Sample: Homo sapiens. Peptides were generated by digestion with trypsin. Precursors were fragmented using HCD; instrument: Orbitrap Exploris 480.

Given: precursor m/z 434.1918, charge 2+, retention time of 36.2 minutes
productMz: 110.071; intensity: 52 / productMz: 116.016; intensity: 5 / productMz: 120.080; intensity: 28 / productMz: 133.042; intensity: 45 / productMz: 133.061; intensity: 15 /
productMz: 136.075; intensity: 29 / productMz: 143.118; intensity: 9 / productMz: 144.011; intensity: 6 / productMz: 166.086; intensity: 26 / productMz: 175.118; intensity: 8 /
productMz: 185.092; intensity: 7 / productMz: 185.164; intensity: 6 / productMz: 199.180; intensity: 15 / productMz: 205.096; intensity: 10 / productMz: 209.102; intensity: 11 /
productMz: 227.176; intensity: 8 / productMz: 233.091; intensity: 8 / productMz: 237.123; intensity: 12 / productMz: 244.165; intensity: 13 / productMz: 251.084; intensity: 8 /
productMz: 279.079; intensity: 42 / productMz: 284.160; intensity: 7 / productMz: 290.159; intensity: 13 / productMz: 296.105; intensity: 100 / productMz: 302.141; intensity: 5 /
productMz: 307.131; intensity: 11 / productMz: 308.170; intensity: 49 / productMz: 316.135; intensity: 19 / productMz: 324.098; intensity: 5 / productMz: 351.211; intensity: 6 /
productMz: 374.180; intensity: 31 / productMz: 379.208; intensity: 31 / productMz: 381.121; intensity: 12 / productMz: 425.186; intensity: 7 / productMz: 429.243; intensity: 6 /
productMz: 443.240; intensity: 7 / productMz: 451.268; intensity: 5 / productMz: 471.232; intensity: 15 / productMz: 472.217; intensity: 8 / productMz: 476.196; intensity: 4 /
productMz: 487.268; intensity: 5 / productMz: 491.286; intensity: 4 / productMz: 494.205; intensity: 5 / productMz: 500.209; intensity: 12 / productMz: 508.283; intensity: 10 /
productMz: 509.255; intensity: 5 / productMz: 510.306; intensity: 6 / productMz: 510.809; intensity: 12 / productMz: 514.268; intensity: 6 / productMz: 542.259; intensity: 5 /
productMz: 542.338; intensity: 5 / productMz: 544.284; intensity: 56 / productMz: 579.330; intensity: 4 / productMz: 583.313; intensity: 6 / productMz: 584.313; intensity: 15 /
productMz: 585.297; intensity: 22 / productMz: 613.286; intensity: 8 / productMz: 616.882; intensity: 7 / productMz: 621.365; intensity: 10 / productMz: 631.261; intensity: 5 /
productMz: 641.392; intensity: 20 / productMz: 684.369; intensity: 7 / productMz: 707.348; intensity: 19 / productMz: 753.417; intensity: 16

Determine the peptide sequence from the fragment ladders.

The precursor sits at m/z 434.1918 with charge 2+, so the neutral mass is 866.369 Da.

Reading the y ions from the C-terminus, with water plus a proton (19.018) as the start:
y1 166.086: +147.068 = F
y2 237.123: +71.037 = A
y3 374.180: +137.057 = H
y4 487.268: +113.088 = L/I
y5 544.284: +57.016 = G
y6 707.348: +163.064 = Y
Subtract the last y ion from the whole peptide (MH+): 160.03 = C(+57.02)

The b series is read from the N-terminus and starts from a proton (1.007):
b2 324.098: +323.091 = a gap that fits C(+57.02) + Y (order open)
b3 381.121: +57.023 = G
b4 494.205: +113.084 = L/I
b5 631.261: +137.056 = H
MH+ minus water minus the last b ion: 218.10 = a gap that fits A + F (order open)

Record: peptide C[Carbamidomethyl]YGLHAF, matched; mass 866.375 Da, calculated. These steps cannot tell L from I.

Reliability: firm, 99%
Explained peaks:
* 166.086 = y1
* 237.123 = y2
* 374.180 = y3
* 487.268 = y4
* 544.284 = y5
* 707.348 = y6
* 324.098 = b2
* 381.121 = b3
* 494.205 = b4
* 631.261 = b5
* 316.135 = b5^2+
* 476.196 = b4-H2O
* 307.131 = b5-H2O^2+
* 133.042 = a1
* 296.105 = a2
* 425.186 = p-H2O^2+
* 209.102 = int. HA
* 308.170 = int. GLH
* 379.208 = int. GLHA
* 471.232 = int. YGLH
* 110.071 = H immonium
* 120.080 = F immonium
* 136.075 = Y immonium